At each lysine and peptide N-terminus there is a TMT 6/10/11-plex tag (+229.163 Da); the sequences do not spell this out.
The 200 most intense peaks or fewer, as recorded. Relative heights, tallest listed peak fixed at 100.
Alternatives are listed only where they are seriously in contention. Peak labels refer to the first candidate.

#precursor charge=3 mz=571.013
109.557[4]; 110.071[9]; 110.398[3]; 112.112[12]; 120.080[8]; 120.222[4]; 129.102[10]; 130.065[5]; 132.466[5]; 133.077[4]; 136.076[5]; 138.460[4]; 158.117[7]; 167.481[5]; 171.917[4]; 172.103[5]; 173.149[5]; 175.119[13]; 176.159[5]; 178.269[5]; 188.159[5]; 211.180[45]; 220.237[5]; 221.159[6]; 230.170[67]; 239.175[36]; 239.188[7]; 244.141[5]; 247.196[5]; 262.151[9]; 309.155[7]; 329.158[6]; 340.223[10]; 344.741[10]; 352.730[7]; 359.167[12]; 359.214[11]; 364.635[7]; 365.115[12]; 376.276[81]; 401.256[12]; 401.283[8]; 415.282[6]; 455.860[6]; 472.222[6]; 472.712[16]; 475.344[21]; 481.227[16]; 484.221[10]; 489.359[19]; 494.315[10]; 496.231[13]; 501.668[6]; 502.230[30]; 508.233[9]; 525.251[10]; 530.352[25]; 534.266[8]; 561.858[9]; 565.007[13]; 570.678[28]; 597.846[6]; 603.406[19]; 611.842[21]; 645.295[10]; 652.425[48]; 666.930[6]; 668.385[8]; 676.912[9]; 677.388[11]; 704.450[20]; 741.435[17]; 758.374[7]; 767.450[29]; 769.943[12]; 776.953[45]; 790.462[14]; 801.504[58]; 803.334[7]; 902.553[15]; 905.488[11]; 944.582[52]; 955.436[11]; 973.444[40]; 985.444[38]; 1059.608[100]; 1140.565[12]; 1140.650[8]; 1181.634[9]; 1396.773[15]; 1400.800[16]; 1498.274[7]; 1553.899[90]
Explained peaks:
m/z 376.276: y1 +K
m/z 489.359: y2 +I
m/z 652.425: y3 +Y
m/z 767.450: y4 +D
m/z 676.912: y7(2+) +KLD
m/z 359.214: b1 +E
m/z 415.282: b3(2+) +KL
m/z 944.582: b4 +D
m/z 1059.608: b5 +D
m/z 611.842: b6(2+) +Y
m/z 668.385: b7(2+) +I
m/z 565.007: precursor-H2O(3+)
m/z 136.076: immonium Y
m/z 230.170: tag ion
Peptide call: EKLDDYIK
P(correct): 99%
PTMs: only the fixed ones
Formula: C70[13C]12H134N13[15N]3O22
Matched intensity: 31%
Bond coverage: 6 of 7
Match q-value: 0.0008
Neutral mass: 1710.017 Da

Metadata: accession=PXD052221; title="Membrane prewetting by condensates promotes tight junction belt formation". organism=Canis lupus familiaris. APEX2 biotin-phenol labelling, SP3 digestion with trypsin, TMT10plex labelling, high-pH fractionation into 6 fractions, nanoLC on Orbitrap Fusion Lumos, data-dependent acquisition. The digesting enzyme was trypsin. Note that the instrument was Orbitrap Fusion Lumos.